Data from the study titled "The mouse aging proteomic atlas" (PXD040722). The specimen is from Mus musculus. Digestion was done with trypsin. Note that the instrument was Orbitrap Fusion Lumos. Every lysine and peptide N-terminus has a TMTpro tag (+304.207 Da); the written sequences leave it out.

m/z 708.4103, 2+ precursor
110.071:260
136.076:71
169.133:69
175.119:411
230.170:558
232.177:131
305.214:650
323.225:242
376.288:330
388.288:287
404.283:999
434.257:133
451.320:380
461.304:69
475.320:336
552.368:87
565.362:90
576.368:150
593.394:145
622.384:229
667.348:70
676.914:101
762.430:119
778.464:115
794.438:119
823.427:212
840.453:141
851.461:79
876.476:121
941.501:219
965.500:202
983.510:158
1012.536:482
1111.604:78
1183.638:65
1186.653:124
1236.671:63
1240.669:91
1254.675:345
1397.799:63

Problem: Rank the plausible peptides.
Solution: VATW(diox)GNK
Confidence in the match: highly likely

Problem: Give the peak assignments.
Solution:
* 404.283 = b_1
* 305.214 = tag ion
* 1012.536 = y_6
* 451.320 = y_1
* 475.320 = b_2
* 376.288 = a_1
* 622.384 = y_3
* 941.501 = y_5
* 823.427 = y_4-NH3
* 965.500 = b_6
* 576.368 = b_3
* 840.453 = y_4
* 794.438 = b_4
* 565.362 = y_2
* 851.461 = b_5

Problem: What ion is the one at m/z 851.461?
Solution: The ion observed at m/z 851.461 is b_5. It represents the first 5 residues (VATWG), charge 1+.

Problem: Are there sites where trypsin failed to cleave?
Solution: No missed cleavages.

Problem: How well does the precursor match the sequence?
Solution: A theoretical m/z of 708.4106 puts the error at -0.4 ppm.

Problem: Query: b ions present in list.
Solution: b1, b2, b3, b4, b5 and b6.